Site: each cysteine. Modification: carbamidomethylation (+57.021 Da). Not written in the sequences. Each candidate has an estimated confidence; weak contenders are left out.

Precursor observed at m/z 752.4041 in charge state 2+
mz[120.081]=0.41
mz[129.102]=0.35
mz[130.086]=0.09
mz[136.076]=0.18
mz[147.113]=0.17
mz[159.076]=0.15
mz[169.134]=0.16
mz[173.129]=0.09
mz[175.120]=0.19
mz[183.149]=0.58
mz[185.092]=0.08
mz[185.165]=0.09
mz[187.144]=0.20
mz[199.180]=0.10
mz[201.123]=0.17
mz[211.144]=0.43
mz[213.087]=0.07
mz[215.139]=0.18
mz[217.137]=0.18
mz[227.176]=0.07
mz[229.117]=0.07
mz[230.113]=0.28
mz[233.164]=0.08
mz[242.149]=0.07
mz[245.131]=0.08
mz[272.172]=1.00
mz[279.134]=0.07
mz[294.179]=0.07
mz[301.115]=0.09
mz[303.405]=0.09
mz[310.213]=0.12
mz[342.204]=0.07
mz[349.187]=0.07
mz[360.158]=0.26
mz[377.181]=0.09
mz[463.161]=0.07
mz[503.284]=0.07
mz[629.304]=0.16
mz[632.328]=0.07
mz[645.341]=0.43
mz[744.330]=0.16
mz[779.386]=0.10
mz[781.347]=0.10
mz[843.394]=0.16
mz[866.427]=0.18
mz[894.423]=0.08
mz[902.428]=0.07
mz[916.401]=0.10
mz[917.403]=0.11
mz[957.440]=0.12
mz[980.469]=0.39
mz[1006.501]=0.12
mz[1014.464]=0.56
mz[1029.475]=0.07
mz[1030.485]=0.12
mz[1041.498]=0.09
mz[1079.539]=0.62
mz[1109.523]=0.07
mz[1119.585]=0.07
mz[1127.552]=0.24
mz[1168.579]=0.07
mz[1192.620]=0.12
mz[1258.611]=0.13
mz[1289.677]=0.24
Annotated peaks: 147.113 = y1 +K | 503.284 = y4 +DLQ | 632.328 = y5 +E | 779.386 = y6 +F | 866.427 = y7 +S | 980.469 = y8 +N | 1079.539 = y9 +V | 1192.620 = y10 +I | 1289.677 = y11 +P | 645.341 = y11(2+) | 215.139 = b2 +IT | 129.102 = y1-H2O | 130.086 = y1-NH3 | 294.179 = b3-H2O | 187.144 = a2 | 310.213 = internal PIV | 120.081 = immonium F
Proposed peptide: ITPIVNSFEDLQK, probability 99%
Modifications: none
Elemental formula: C68H110N16O22
Calculated monoisotopic mass: 1502.7981 Da
Matched intensity: 34%
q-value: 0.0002
Precursor neutral mass: 1502.794 Da
Residues the ladder does not order: I1-T2, D10-Q12

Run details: Cleavage enzyme: trypsin. Spectra were acquired by HCD fragmentation.